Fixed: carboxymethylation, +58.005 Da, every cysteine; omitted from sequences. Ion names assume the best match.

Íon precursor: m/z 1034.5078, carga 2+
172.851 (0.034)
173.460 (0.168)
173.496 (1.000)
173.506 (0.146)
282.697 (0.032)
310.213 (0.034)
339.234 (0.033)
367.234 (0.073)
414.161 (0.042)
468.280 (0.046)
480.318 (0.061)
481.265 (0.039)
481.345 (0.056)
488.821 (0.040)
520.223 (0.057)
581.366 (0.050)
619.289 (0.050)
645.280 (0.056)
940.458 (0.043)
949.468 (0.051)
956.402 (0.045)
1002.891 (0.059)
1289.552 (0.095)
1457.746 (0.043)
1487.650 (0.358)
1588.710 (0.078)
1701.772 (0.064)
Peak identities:
520.223: y4
619.289: y5 +V
1289.552: y11
645.280: y11++
1487.650: y13 +PT
1588.710: y14 +T
1701.772: y15 +L
949.468: y17++ +PV
367.234: b4
480.318: b5 +L
581.366: b6 +T
940.458: y17-H2O++
310.213: LPV internal
Putative IDs:
1. GLPVLTPTPTVCPDVPSCR - 0.90
Monoisotopic mass: 2067.0017 Da; Bond coverage: 7 of 18; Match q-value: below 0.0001; Source protein: Mucin 5B, oligomeric mucus/gel-forming (MUC5B, A0A8W4FBP7); Species: Sus scrofa; Residues the ladder does not order: G1-L2, P3-V4, P7-T8, P9-D14, P16-R19

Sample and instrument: Species: Sus scrofa. The study compares the proteomes of decellularized extracellular matrix (dECM) biomaterials from two porcine tissue sources. Native vocal fold tissue, vocal fold dECM, and a commercial small intestinal submucosa dECM were each analysed in six runs. Sample details: material: vocal fold; treatment: decellularized. Peptides were produced with trypsin as the protease. Acquisition was done on Orbitrap Fusion.